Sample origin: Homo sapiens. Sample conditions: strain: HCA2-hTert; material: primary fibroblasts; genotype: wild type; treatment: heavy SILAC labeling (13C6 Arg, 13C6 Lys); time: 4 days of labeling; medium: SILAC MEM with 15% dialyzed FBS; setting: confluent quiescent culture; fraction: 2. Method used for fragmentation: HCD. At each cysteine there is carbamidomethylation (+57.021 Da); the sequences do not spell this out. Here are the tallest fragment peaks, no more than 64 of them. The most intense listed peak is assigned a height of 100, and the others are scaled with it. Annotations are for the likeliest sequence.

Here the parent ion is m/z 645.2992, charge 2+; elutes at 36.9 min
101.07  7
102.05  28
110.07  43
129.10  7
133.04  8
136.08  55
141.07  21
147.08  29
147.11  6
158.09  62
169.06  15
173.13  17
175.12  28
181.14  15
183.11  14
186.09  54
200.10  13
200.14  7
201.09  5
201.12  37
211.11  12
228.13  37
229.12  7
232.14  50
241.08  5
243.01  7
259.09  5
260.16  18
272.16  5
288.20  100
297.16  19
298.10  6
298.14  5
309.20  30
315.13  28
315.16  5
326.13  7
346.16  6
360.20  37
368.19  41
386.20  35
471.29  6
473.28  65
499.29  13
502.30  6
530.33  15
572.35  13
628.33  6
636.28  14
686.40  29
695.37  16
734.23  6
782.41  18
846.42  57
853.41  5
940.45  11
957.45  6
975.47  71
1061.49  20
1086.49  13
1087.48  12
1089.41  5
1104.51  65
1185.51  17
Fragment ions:
- y1 +R, 175.12
- y2 +G, 232.14
- y3 +Q, 360.20
- y4 +L, 473.28
- y5 +V, 572.35
- y6 +N, 686.40
- y7 +C, 846.42
- y8 +E, 975.47
- y9 +E, 1104.51
- b2 +NA, 186.09
- b3 +E, 315.13
- y8-H2O, 957.45
- y9-H2O, 1086.49
- y9-NH3, 1087.48
- b2-NH3, 169.06
- b3-NH3, 298.10
- a2, 158.09
- AE internal, 201.09
- EE-H2O internal, 241.08
- EE internal, 259.09
- imm Q, 101.07
- imm E, 102.05
- imm C(cam), 133.04
Proposed peptide: NAEECNVLQGR
Assignment confidence: almost certain
Modified residues: only the fixed ones
Formula: C50H84N18O20S
Calculated monoisotopic mass: 1288.5830 Da
Mass error: +0.7 ppm
Protein's organism: Homo sapiens
Measured neutral mass: 1288.584 Da
Order taken from the database: N1-A2